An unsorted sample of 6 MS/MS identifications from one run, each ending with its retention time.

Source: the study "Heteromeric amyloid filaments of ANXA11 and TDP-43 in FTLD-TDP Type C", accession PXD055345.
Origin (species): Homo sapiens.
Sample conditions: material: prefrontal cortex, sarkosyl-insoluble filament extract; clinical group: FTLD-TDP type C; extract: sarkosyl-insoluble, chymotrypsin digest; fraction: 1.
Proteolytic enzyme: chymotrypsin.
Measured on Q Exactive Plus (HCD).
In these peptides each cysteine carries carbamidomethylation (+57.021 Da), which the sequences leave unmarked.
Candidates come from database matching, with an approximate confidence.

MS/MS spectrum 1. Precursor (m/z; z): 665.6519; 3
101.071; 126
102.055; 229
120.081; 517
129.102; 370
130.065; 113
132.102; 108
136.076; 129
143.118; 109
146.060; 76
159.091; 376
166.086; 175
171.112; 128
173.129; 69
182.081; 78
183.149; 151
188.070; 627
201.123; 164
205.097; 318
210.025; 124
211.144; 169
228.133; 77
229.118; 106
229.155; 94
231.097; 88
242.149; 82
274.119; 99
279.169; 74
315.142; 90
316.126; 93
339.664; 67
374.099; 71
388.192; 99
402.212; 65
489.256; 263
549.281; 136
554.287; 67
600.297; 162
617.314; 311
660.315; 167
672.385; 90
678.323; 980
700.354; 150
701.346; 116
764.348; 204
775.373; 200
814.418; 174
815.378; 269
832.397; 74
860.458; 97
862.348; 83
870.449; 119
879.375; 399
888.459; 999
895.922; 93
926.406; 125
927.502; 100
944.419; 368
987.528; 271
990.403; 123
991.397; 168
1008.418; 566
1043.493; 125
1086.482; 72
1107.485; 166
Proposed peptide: KSWFEPLVEDM[Oxidation]QRQW (99%)
Fragment matches:
101.071; 126 (immonium Q)
102.055; 229 (immonium E)
120.081; 517 (immonium F)
129.102; 370 (n/a)
130.065; 113 (n/a)
132.102; 108 (n/a)
136.076; 129 (n/a)
143.118; 109 (n/a)
146.060; 76 (n/a)
159.091; 376 (immonium W)
166.086; 175 (n/a)
171.112; 128 (n/a)
173.129; 69 (n/a)
182.081; 78 (n/a)
183.149; 151 (internal PL-CO)
188.070; 627 (n/a)
201.123; 164 (internal VE-CO)
205.097; 318 (y1)
210.025; 124 (n/a)
211.144; 169 (internal PL)
228.133; 77 (n/a)
229.118; 106 (internal VE)
229.155; 94 (n/a)
231.097; 88 (n/a)
242.149; 82 (n/a)
274.119; 99 (internal SW)
279.169; 74 (n/a)
315.142; 90 (y2-H2O)
316.126; 93 (y2-NH3)
339.664; 67 (b5(2+))
374.099; 71 (n/a)
388.192; 99 (b6(2+))
402.212; 65 (b3)
489.256; 263 (y3)
549.281; 136 (b4)
554.287; 67 (n/a)
600.297; 162 (n/a)
617.314; 311 (y4)
660.315; 167 (b5-H2O)
672.385; 90 (n/a)
678.323; 980 (b5)
700.354; 150 (y5-CH4SO)
701.346; 116 (n/a)
764.348; 204 (y5)
775.373; 200 (b6)
814.418; 174 (n/a)
815.378; 269 (y6-CH4SO)
832.397; 74 (n/a)
860.458; 97 (n/a)
862.348; 83 (y6-NH3)
870.449; 119 (b7-H2O)
879.375; 399 (y6)
888.459; 999 (b7)
895.922; 93 (b14(2+))
926.406; 125 (n/a)
927.502; 100 (n/a)
944.419; 368 (y7-CH4SO)
987.528; 271 (b8)
990.403; 123 (y7-H2O)
991.397; 168 (y7-NH3)
1008.418; 566 (y7)
1043.493; 125 (y8-CH4SO)
1086.482; 72 (n/a)
1107.485; 166 (y8)
Elution time: 93.1 minutes

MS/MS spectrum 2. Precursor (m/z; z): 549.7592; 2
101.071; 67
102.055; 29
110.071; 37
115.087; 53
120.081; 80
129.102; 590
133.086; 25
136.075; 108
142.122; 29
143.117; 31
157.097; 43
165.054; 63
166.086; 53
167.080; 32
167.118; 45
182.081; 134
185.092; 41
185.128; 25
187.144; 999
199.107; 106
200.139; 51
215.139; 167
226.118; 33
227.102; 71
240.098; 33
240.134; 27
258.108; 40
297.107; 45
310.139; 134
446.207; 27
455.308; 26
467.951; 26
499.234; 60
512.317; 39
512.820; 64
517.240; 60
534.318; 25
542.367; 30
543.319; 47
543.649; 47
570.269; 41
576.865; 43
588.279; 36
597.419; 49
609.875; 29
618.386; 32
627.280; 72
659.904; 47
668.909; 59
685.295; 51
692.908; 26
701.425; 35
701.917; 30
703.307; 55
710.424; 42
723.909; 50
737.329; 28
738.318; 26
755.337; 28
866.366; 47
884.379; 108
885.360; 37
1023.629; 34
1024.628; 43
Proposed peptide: TIEQKMADY (99%)
Fragment matches:
101.071; 67 (immonium Q)
102.055; 29 (immonium E)
110.071; 37 (n/a)
115.087; 53 (n/a)
120.081; 80 (n/a)
129.102; 590 (n/a)
133.086; 25 (n/a)
136.075; 108 (immonium Y)
142.122; 29 (n/a)
143.117; 31 (n/a)
157.097; 43 (n/a)
165.054; 63 (n/a)
166.086; 53 (n/a)
167.080; 32 (n/a)
167.118; 45 (n/a)
182.081; 134 (y1)
185.092; 41 (n/a)
185.128; 25 (n/a)
187.144; 999 (a2)
199.107; 106 (n/a)
200.139; 51 (n/a)
215.139; 167 (b2)
226.118; 33 (n/a)
227.102; 71 (n/a)
240.098; 33 (n/a)
240.134; 27 (n/a)
258.108; 40 (n/a)
297.107; 45 (y2)
310.139; 134 (n/a)
446.207; 27 (internal KMAD)
455.308; 26 (n/a)
467.951; 26 (n/a)
499.234; 60 (y8(2+))
512.317; 39 (n/a)
512.820; 64 (n/a)
517.240; 60 (internal EQKM)
534.318; 25 (n/a)
542.367; 30 (n/a)
543.319; 47 (n/a)
543.649; 47 (n/a)
570.269; 41 (n/a)
576.865; 43 (n/a)
588.279; 36 (n/a)
597.419; 49 (n/a)
609.875; 29 (n/a)
618.386; 32 (n/a)
627.280; 72 (y5)
659.904; 47 (n/a)
668.909; 59 (n/a)
685.295; 51 (n/a)
692.908; 26 (n/a)
701.425; 35 (n/a)
701.917; 30 (n/a)
703.307; 55 (n/a)
710.424; 42 (n/a)
723.909; 50 (n/a)
737.329; 28 (y6-H2O)
738.318; 26 (y6-NH3)
755.337; 28 (y6)
866.366; 47 (y7-H2O)
884.379; 108 (y7)
885.360; 37 (n/a)
1023.629; 34 (n/a)
1024.628; 43 (n/a)
Elution time: 41.9 minutes

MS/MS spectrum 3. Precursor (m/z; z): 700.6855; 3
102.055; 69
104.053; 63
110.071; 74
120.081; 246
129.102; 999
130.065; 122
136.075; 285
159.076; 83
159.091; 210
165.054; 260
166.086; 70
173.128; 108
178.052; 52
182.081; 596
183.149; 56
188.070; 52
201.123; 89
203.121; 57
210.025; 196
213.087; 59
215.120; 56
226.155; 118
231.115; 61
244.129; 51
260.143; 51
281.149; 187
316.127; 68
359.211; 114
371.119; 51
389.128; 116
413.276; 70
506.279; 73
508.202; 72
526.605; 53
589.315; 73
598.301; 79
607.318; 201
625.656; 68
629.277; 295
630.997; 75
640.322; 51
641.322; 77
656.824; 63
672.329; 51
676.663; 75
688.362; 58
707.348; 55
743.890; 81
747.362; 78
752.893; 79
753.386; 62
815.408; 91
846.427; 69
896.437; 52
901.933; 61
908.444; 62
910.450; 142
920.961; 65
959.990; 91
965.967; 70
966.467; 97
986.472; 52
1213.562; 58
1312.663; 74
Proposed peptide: KMVFTPKDGSGVKEWEVY (99%)
Fragment matches:
102.055; 69 (immonium E)
104.053; 63 (immonium M)
110.071; 74 (n/a)
120.081; 246 (immonium F)
129.102; 999 (n/a)
130.065; 122 (n/a)
136.075; 285 (immonium Y)
159.076; 83 (n/a)
159.091; 210 (immonium W)
165.054; 260 (n/a)
166.086; 70 (n/a)
173.128; 108 (n/a)
178.052; 52 (n/a)
182.081; 596 (y1)
183.149; 56 (n/a)
188.070; 52 (n/a)
201.123; 89 (n/a)
203.121; 57 (n/a)
210.025; 196 (n/a)
213.087; 59 (n/a)
215.120; 56 (n/a)
226.155; 118 (n/a)
231.115; 61 (n/a)
244.129; 51 (internal SGV)
260.143; 51 (b2)
281.149; 187 (y2)
316.127; 68 (n/a)
359.211; 114 (b3)
371.119; 51 (n/a)
389.128; 116 (n/a)
413.276; 70 (n/a)
506.279; 73 (b4)
508.202; 72 (n/a)
526.605; 53 (n/a)
589.315; 73 (b5-H2O)
598.301; 79 (n/a)
607.318; 201 (b5)
625.656; 68 (n/a)
629.277; 295 (n/a)
630.997; 75 (n/a)
640.322; 51 (n/a)
641.322; 77 (n/a)
656.824; 63 (n/a)
672.329; 51 (n/a)
676.663; 75 (n/a)
688.362; 58 (b13(2+))
707.348; 55 (n/a)
743.890; 81 (b14-H2O(2+))
747.362; 78 (y13(2+))
752.893; 79 (b14(2+))
753.386; 62 (n/a)
815.408; 91 (n/a)
846.427; 69 (n/a)
896.437; 52 (n/a)
901.933; 61 (b16-NH3(2+))
908.444; 62 (n/a)
910.450; 142 (b16(2+))
920.961; 65 (y16(2+))
959.990; 91 (b17(2+))
965.967; 70 (n/a)
966.467; 97 (n/a)
986.472; 52 (y17(2+))
1213.562; 58 (n/a)
1312.663; 74 (n/a)
Elution time: 76.4 minutes

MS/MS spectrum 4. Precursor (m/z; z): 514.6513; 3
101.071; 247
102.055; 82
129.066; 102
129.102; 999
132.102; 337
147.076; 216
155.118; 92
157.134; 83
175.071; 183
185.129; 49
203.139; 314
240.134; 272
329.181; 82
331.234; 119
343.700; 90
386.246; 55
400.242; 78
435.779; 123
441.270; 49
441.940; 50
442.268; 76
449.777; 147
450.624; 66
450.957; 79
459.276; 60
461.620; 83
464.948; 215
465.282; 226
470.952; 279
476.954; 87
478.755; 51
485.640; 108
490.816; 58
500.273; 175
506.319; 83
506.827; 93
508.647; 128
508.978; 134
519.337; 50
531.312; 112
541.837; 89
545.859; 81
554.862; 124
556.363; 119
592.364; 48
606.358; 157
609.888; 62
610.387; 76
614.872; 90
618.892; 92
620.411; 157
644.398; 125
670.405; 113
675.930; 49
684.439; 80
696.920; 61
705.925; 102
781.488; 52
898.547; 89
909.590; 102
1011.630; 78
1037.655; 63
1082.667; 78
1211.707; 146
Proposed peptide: SSQKVRLVIAEKAL (99%)
Fragment matches:
101.071; 247 (immonium Q)
102.055; 82 (immonium E)
129.066; 102 (n/a)
129.102; 999 (n/a)
132.102; 337 (y1)
147.076; 216 (a2)
155.118; 92 (n/a)
157.134; 83 (n/a)
175.071; 183 (b2)
185.129; 49 (y2-H2O)
203.139; 314 (y2)
240.134; 272 (n/a)
329.181; 82 (internal AEK)
331.234; 119 (y3)
343.700; 90 (b6(2+))
386.246; 55 (n/a)
400.242; 78 (b7(2+))
435.779; 123 (n/a)
441.270; 49 (n/a)
441.940; 50 (n/a)
442.268; 76 (y4-H2O)
449.777; 147 (b8(2+))
450.624; 66 (n/a)
450.957; 79 (n/a)
459.276; 60 (n/a)
461.620; 83 (n/a)
464.948; 215 (n/a)
465.282; 226 (n/a)
470.952; 279 (n/a)
476.954; 87 (n/a)
478.755; 51 (n/a)
485.640; 108 (y13(3+))
490.816; 58 (n/a)
500.273; 175 (n/a)
506.319; 83 (b9(2+))
506.827; 93 (y9(2+))
508.647; 128 (prec-H2O(3+))
508.978; 134 (prec-NH3(3+))
519.337; 50 (n/a)
531.312; 112 (y5)
541.837; 89 (b10(2+))
545.859; 81 (n/a)
554.862; 124 (n/a)
556.363; 119 (y10(2+))
592.364; 48 (n/a)
606.358; 157 (b11(2+))
609.888; 62 (n/a)
610.387; 76 (n/a)
614.872; 90 (n/a)
618.892; 92 (n/a)
620.411; 157 (y11(2+))
644.398; 125 (y6)
670.405; 113 (b12(2+))
675.930; 49 (y12-NH3(2+))
684.439; 80 (y12(2+))
696.920; 61 (b13-H2O(2+))
705.925; 102 (b13(2+))
781.488; 52 (n/a)
898.547; 89 (b8)
909.590; 102 (n/a)
1011.630; 78 (b9)
1037.655; 63 (n/a)
1082.667; 78 (b10)
1211.707; 146 (b11)
Elution time: 58.0 minutes

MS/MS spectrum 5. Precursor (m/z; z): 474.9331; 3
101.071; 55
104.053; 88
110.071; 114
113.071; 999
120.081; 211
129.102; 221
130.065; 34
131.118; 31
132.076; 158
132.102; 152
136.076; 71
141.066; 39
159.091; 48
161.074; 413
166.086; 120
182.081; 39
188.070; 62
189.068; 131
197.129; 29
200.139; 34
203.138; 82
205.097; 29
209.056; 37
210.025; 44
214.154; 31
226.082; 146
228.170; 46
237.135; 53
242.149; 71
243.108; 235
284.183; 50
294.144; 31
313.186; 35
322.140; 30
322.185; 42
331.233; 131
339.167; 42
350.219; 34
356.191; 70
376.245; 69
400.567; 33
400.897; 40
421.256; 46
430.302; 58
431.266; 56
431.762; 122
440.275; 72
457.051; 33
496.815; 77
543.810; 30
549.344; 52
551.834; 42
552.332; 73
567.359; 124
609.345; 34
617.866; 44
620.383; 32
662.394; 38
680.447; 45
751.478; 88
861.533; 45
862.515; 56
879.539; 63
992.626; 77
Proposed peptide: GMNQLQALHVKAL (99%)
Fragment matches:
101.071; 55 (immonium Q)
104.053; 88 (immonium M)
110.071; 114 (immonium H)
113.071; 999 (n/a)
120.081; 211 (n/a)
129.102; 221 (n/a)
130.065; 34 (n/a)
131.118; 31 (n/a)
132.076; 158 (n/a)
132.102; 152 (y1)
136.076; 71 (n/a)
141.066; 39 (n/a)
159.091; 48 (n/a)
161.074; 413 (a2)
166.086; 120 (n/a)
182.081; 39 (n/a)
188.070; 62 (n/a)
189.068; 131 (b2)
197.129; 29 (n/a)
200.139; 34 (n/a)
203.138; 82 (y2)
205.097; 29 (n/a)
209.056; 37 (n/a)
210.025; 44 (n/a)
214.154; 31 (n/a)
226.082; 146 (n/a)
228.170; 46 (n/a)
237.135; 53 (n/a)
242.149; 71 (n/a)
243.108; 235 (n/a)
284.183; 50 (y5(2+))
294.144; 31 (n/a)
313.186; 35 (internal LQA)
322.140; 30 (n/a)
322.185; 42 (internal ALH)
331.233; 131 (y3)
339.167; 42 (n/a)
350.219; 34 (internal LHV)
356.191; 70 (internal NQL)
376.245; 69 (y7(2+))
400.567; 33 (n/a)
400.897; 40 (n/a)
421.256; 46 (internal ALHV)
430.302; 58 (y4)
431.266; 56 (n/a)
431.762; 122 (y8-NH3(2+))
440.275; 72 (y8(2+))
457.051; 33 (n/a)
496.815; 77 (y9(2+))
543.810; 30 (n/a)
549.344; 52 (n/a)
551.834; 42 (n/a)
552.332; 73 (y10-NH3(2+))
567.359; 124 (y5)
609.345; 34 (n/a)
617.866; 44 (y11(2+))
620.383; 32 (n/a)
662.394; 38 (n/a)
680.447; 45 (y6)
751.478; 88 (y7)
861.533; 45 (n/a)
862.515; 56 (y8-NH3)
879.539; 63 (y8)
992.626; 77 (y9)
Elution time: 76.9 minutes

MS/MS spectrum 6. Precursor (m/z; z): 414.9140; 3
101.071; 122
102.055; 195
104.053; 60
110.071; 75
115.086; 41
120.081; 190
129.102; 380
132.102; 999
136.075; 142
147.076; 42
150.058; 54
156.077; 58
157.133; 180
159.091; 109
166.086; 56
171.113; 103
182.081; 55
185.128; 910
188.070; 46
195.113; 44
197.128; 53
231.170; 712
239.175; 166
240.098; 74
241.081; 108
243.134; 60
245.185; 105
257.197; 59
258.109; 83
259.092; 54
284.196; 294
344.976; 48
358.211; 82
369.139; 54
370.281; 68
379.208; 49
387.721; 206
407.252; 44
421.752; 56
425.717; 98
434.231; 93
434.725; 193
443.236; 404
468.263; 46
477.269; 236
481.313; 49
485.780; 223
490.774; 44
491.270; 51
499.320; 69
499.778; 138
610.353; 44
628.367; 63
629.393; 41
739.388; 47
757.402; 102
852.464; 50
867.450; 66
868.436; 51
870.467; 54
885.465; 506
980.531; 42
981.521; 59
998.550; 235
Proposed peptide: KKLEEEQIIL (99%)
Fragment matches:
101.071; 122 (immonium Q)
102.055; 195 (immonium E)
104.053; 60 (n/a)
110.071; 75 (n/a)
115.086; 41 (n/a)
120.081; 190 (n/a)
129.102; 380 (b2(2+))
132.102; 999 (y1)
136.075; 142 (n/a)
147.076; 42 (n/a)
150.058; 54 (n/a)
156.077; 58 (n/a)
157.133; 180 (n/a)
159.091; 109 (n/a)
166.086; 56 (n/a)
171.113; 103 (n/a)
182.081; 55 (n/a)
185.128; 910 (n/a)
188.070; 46 (n/a)
195.113; 44 (n/a)
197.128; 53 (n/a)
231.170; 712 (n/a)
239.175; 166 (n/a)
240.098; 74 (internal EQ-H2O)
241.081; 108 (internal EE-H2O)
243.134; 60 (internal LE)
245.185; 105 (y2)
257.197; 59 (b2)
258.109; 83 (internal EQ)
259.092; 54 (internal EE)
284.196; 294 (n/a)
344.976; 48 (n/a)
358.211; 82 (n/a)
369.139; 54 (n/a)
370.281; 68 (b3)
379.208; 49 (b6(2+))
387.721; 206 (n/a)
407.252; 44 (n/a)
421.752; 56 (n/a)
425.717; 98 (n/a)
434.231; 93 (b7-H2O(2+))
434.725; 193 (b7-NH3(2+))
443.236; 404 (b7(2+))
468.263; 46 (n/a)
477.269; 236 (n/a)
481.313; 49 (b4-H2O)
485.780; 223 (n/a)
490.774; 44 (b8-H2O(2+))
491.270; 51 (b8-NH3(2+))
499.320; 69 (b4)
499.778; 138 (b8(2+))
610.353; 44 (b5-H2O)
628.367; 63 (b5)
629.393; 41 (n/a)
739.388; 47 (n/a)
757.402; 102 (b6)
852.464; 50 (n/a)
867.450; 66 (b7-H2O)
868.436; 51 (b7-NH3)
870.467; 54 (n/a)
885.465; 506 (b7)
980.531; 42 (b8-H2O)
981.521; 59 (b8-NH3)
998.550; 235 (b8)
Elution time: 61.0 minutes